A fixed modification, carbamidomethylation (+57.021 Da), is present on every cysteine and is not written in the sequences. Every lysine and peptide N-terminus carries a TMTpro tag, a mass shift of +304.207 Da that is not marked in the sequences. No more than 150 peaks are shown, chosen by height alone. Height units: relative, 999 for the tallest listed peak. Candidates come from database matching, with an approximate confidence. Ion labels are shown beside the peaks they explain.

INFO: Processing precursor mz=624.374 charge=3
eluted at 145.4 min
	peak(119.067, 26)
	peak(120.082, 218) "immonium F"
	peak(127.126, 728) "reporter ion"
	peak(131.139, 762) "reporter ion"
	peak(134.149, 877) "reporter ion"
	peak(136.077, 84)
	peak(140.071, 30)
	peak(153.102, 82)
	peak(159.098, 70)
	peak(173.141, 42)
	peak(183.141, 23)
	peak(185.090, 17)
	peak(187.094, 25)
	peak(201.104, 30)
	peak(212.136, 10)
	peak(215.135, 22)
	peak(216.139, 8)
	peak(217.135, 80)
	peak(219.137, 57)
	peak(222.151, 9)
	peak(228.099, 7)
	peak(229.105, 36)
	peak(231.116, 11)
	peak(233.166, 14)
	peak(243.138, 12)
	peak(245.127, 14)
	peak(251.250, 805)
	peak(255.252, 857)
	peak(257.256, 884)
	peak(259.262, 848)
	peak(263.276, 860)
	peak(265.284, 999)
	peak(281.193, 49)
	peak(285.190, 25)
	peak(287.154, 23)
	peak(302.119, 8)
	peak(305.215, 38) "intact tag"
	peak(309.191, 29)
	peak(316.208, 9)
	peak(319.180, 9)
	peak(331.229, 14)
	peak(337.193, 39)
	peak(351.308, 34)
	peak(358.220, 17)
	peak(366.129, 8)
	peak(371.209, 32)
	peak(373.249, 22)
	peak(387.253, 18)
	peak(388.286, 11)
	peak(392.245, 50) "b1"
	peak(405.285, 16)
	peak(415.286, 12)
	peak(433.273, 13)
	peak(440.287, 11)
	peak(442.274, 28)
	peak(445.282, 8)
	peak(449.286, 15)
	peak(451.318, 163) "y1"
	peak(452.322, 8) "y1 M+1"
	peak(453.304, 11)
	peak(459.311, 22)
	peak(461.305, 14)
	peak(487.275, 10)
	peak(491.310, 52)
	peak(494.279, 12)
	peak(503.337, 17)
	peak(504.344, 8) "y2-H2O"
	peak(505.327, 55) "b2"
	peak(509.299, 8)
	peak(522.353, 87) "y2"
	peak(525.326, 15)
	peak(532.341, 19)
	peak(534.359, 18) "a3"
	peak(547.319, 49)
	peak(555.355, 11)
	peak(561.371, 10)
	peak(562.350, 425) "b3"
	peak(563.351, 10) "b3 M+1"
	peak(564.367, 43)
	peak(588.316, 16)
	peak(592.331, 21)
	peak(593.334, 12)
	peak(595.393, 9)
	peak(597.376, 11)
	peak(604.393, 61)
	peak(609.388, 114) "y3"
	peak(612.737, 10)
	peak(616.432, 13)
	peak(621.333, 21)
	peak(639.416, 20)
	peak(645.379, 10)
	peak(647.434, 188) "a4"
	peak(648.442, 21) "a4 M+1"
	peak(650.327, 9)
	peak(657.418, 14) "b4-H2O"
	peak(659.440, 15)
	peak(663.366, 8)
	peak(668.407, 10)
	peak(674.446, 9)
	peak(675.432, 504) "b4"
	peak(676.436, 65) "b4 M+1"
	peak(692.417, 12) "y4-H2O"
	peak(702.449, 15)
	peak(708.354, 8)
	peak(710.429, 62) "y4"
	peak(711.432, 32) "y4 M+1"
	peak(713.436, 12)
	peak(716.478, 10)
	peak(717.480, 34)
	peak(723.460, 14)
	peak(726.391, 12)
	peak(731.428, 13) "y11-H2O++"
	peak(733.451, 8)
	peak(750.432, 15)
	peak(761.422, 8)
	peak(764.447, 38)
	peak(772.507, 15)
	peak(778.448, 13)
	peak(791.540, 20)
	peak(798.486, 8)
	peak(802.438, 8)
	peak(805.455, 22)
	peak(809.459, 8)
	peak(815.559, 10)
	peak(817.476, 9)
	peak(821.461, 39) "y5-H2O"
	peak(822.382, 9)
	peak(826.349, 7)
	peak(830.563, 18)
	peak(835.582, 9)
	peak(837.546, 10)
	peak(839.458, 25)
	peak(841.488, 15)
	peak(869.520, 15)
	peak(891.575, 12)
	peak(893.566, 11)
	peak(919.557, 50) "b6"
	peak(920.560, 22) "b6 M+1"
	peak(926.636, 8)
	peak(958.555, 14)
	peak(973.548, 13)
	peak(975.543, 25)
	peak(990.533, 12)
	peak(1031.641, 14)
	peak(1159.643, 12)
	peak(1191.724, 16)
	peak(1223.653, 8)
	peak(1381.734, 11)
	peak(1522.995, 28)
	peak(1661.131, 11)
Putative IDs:
1. SLGIPFLETSAK (confidence 99%)
Theoretical neutral mass: 1870.1061 Da
Matched intensity: 38%
Cleavages seen: 9 of 11
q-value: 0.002

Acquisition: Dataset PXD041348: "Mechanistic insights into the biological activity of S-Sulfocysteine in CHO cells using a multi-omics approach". Material from Cricetulus griseus was analysed. Sample details: run type: fraction series; strain: CHO-K1 GS; material: cells; extract: tryptic peptides, high pH reversed-phase fraction; fraction: fraction 4. Proteolysis: trypsin. The measurements were made on timsTOF Pro.